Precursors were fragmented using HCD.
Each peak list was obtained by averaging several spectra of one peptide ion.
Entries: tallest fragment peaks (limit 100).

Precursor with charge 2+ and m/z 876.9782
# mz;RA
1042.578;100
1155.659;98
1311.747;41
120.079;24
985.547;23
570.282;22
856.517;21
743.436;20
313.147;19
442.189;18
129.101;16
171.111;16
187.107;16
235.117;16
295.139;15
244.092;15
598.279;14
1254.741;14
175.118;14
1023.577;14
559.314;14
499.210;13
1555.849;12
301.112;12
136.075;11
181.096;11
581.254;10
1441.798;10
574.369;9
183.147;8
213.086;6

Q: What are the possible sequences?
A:
1) PTNEGVLGEIALSSLPR [very high]

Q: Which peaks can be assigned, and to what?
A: 171.111 a2 | 175.118 y1 | 181.096 b2-H2O | 244.092 internal NE | 295.139 b3-H2O | 301.112 internal NEG | 313.147 b3 | 442.189 b4 | 499.210 b5 | 559.314 y5 | 570.282 a6 | 581.254 b6-NH3 | 598.279 b6 | 743.436 y7 | 856.517 y8 | 985.547 y9 | 1042.578 y10 | 1155.659 y11 | 1254.741 y12 | 1311.747 y13

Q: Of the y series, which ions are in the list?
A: y1, y5, y7, y8, y9, y10, y11, y12 and y13.

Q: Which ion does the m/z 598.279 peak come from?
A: m/z 598.279 = b6; the first 6 residues (PTNEGV), charge 1+.

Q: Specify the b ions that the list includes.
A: b3, b4, b5 and b6.

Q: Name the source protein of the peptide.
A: Glutamate synthase [NADPH] large chain (gltB, P09831), residues 120 to 136.